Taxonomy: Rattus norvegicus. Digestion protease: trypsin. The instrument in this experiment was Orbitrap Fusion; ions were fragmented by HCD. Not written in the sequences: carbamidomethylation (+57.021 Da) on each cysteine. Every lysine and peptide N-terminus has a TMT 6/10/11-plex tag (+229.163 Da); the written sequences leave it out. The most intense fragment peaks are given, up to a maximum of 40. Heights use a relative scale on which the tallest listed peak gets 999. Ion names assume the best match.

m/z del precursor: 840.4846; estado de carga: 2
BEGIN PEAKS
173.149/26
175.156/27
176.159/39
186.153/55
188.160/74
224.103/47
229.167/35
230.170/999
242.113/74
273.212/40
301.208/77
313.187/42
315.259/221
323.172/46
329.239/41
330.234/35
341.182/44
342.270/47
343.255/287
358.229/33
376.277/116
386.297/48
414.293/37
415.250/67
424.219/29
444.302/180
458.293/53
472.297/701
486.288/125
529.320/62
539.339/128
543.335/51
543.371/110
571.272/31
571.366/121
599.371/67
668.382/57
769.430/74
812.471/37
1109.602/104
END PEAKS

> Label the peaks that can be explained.
224.103 PGS-H2O internal
230.170 intact tag
242.113 PGS internal
315.259 a1
341.182 VPGS internal
343.255 b1
376.277 y1
444.302 a2
472.297 b2
539.339 y2
543.371 a3
571.272 PGSVTE internal
571.366 b3
668.382 y3
769.430 y4
812.471 b6
1109.602 y8

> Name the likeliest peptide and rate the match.
#1 IEVPGSVTEYK | 99%